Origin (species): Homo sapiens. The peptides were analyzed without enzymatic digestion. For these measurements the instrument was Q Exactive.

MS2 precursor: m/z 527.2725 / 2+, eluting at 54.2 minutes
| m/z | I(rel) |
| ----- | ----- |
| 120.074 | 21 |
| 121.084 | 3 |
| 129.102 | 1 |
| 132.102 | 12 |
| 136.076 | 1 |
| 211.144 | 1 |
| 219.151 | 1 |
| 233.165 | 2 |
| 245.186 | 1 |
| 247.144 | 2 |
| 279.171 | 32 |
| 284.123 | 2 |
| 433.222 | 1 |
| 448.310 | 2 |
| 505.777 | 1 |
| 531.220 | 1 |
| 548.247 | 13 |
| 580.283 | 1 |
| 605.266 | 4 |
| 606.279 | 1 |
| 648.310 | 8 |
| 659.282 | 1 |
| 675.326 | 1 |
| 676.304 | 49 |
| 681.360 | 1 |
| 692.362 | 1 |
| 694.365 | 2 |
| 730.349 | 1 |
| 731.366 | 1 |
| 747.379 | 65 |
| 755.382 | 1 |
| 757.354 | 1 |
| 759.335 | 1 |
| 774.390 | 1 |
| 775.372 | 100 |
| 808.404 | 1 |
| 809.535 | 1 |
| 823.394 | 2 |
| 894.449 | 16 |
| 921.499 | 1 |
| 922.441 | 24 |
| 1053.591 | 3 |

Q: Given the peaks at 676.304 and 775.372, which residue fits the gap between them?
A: The gap amounts to 99.068; the matching residue is valine (V) at residue mass 99.068.

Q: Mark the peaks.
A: b7 = 775.372; a7 = 747.379; b6 = 676.304; y2 = 279.171; b8 = 922.441; a8 = 894.449; b4 = 548.247; y1 = 132.102; a6 = 648.310; b5 = 605.266; int(VF) = 247.144; b7-H2O = 757.354; b3 = 433.222; b4-NH3 = 531.220; b6-NH3 = 659.282; int(VF-CO) = 219.151

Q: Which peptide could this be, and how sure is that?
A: RFEDGAVFL
Confidence: almost certain
Also possible: none